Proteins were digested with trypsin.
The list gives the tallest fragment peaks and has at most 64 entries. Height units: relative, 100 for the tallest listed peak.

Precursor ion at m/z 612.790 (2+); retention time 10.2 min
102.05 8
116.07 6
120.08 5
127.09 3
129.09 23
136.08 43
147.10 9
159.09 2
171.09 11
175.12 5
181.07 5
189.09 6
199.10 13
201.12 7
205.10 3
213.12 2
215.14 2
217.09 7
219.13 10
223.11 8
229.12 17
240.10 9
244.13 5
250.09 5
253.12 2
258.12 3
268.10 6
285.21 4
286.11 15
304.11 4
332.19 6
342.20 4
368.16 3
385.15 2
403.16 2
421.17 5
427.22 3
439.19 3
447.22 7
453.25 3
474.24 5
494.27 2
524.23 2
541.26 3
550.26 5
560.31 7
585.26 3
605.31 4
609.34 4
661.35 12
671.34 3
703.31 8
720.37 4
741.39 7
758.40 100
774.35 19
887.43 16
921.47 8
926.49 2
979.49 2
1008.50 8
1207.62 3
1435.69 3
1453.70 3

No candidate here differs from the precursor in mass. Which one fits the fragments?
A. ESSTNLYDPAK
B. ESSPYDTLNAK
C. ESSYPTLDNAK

Final answer: C, ESSYPTLDNAK.

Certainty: very high
Peak assignments:
m/z 102.05: a1
m/z 136.08: imm. Y
m/z 189.09: a2
m/z 201.12: y2-NH3
m/z 215.14: TL internal
m/z 286.11: b3-H2O
m/z 304.11: b3
m/z 332.19: y3
m/z 427.22: PTLD internal
m/z 447.22: y4
m/z 541.26: PTLDN internal
m/z 560.31: y5
m/z 661.35: y6
m/z 758.40: y7
m/z 921.47: y8
m/z 1008.50: y9